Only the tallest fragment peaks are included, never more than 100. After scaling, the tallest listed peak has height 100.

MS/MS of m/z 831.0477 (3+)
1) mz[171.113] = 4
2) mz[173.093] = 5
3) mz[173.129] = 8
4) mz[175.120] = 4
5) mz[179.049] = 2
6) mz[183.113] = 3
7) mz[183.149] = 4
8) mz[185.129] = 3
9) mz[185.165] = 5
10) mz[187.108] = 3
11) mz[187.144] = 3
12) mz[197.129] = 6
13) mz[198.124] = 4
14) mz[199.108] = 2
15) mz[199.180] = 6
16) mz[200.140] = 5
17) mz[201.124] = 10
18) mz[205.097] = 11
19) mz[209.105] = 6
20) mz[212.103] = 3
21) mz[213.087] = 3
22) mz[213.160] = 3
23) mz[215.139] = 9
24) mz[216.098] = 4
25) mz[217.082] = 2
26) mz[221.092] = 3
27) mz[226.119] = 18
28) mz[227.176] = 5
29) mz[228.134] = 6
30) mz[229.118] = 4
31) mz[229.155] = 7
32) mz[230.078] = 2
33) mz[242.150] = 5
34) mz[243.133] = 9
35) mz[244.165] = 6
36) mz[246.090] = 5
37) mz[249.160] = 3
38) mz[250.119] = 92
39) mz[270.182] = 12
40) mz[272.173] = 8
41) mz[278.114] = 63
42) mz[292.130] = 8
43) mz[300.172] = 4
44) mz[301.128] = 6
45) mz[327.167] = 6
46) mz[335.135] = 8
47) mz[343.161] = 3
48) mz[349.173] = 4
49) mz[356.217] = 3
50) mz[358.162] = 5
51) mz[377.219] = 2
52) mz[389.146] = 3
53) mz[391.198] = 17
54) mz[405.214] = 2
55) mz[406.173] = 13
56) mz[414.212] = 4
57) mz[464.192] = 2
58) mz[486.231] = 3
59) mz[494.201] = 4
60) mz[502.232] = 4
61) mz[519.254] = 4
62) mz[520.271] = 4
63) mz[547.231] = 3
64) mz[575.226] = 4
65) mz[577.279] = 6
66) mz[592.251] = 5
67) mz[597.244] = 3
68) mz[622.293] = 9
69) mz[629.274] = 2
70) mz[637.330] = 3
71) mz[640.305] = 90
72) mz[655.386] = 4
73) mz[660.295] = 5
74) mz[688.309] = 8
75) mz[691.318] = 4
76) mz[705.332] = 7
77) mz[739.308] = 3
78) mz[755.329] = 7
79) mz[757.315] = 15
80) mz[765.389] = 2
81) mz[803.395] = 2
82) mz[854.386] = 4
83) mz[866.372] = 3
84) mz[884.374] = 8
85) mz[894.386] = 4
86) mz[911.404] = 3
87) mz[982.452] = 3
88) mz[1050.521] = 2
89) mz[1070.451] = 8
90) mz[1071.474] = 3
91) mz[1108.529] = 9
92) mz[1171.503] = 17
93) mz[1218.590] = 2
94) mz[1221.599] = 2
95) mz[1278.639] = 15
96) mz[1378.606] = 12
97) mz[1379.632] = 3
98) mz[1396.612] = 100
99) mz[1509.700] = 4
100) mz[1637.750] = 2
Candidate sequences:
1. (+57.02)-GYIWNYGAIPQTWEDPGHSDK [0.75]
Marked peaks: internal AI at 185.13 | internal PQ-CO at 198.12 | internal DP at 213.09 | internal YG at 221.09 | internal PQ at 226.12 | internal GAI at 242.15 | a2 at 250.12 | internal IW-CO at 272.17 | b2 at 278.11 | internal YGA at 292.13 | internal IW at 300.17 | internal WN at 301.13 | internal PQT at 327.17 | internal NYG at 335.14 | y3 at 349.17 | b3 at 391.20 | internal YGAI at 405.21 | internal NYGA at 406.17 | internal IWN at 414.21 | internal WNY at 464.19 | y4 at 486.23 | internal PGHSD at 494.20 | b4 at 577.28 | y6-H2O at 622.29 | y6 at 640.31 | b5 at 691.32 | y7 at 755.33 | internal PQTWED at 757.32 | b6 at 854.39 | y8-H2O at 866.37 | y8 at 884.37 | b7-NH3 at 894.39 | b7 at 911.40 | b8 at 982.45 | y9 at 1070.45 | y10 at 1171.50 | y12-H2O at 1378.61 | y12 at 1396.61 | y13 at 1509.70 | y15 at 1637.75

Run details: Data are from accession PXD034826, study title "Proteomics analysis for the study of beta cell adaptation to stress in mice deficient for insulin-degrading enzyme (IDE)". Sample species: Mus musculus. Proteins were cut into peptides with trypsin. The instrument was timsTOF. Peaks come from MaxQuant's processed lists, in which most multiply charged fragments are given as 1+.